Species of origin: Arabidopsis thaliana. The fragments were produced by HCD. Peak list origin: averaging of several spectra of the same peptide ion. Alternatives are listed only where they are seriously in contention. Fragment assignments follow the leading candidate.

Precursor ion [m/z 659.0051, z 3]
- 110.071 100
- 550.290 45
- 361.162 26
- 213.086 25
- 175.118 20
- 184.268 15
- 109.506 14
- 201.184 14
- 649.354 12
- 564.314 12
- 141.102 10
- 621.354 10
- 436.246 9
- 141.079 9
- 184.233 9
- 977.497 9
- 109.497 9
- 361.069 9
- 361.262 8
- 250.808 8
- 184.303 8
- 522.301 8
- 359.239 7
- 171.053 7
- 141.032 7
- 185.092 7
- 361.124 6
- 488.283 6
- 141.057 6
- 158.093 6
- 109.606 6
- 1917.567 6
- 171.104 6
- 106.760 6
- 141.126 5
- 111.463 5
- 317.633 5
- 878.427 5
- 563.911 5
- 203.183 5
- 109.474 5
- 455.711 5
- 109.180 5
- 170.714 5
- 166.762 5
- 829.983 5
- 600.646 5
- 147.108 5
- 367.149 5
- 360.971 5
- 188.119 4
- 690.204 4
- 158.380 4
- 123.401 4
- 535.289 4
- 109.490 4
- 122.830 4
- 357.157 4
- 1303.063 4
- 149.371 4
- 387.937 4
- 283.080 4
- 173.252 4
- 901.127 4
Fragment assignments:
175.118: y1
359.239: y3
488.283: y4
878.427: y7
977.497: y8
436.246: b1
550.290: b2
649.354: b3
158.093: y1-NH3
522.301: a2
621.354: a3
110.071: imm(H)
Call: [iTRAQ8plex]-MNVHPDVNFEELAR
Reliability: 0.99
Modifications: an iTRAQ 8-plex tag on the N-terminus; Theoretical neutral mass: 1973.9936 Da; Matched intensity: 39%; Cleavages seen: 8 of 13; Protein: 26S proteasome regulatory subunit 6A homolog A (RPT5A, Q9SEI2); Protein positions: 358-371; Taxon: Arabidopsis thaliana